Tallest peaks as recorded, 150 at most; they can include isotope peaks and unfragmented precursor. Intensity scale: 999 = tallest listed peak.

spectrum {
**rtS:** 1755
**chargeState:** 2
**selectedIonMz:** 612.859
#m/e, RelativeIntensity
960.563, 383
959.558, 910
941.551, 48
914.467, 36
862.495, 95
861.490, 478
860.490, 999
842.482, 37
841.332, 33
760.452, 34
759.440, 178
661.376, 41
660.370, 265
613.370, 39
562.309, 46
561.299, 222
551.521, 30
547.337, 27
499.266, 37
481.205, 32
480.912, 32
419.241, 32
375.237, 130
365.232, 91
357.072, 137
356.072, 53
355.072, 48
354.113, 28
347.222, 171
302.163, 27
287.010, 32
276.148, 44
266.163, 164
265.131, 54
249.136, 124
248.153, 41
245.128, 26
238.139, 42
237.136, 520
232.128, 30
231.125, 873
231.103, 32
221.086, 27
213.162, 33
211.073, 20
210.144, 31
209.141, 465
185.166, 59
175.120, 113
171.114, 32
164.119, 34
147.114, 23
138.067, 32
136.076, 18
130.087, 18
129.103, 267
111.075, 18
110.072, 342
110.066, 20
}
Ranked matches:
  KHVTVVGELSR (99%)
Modifications: none
Formula: C53H93N17O16
Intensity explained: 72%
Backbone bonds with an ion: 7 of 10
Residues the ladder does not order: K1-H2, G7-E8, L9-S10
Peak annotations: 175.120 = y1; 375.237 = y3; 561.299 = y5; 660.370 = y6; 759.440 = y7; 860.490 = y8; 959.558 = y9; 266.163 = b2; 365.232 = b3; 245.128 = y2-17; 842.482 = y8-18; 941.551 = y9-18; 248.153 = b2-18; 249.136 = b2-17; 347.222 = b3-18; 547.337 = b5-18; 209.141 = int HV-28; 237.136 = int HV; 110.072 = imm H; 111.075 = imm H+i; 210.144 = int HV-28+i; 238.139 = int HV+i; 661.376 = y6+i; 861.490 = y8+i; 862.495 = y8+2i; 960.563 = y9+i

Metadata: Species of origin: Homo sapiens. Method used for fragmentation: HCD.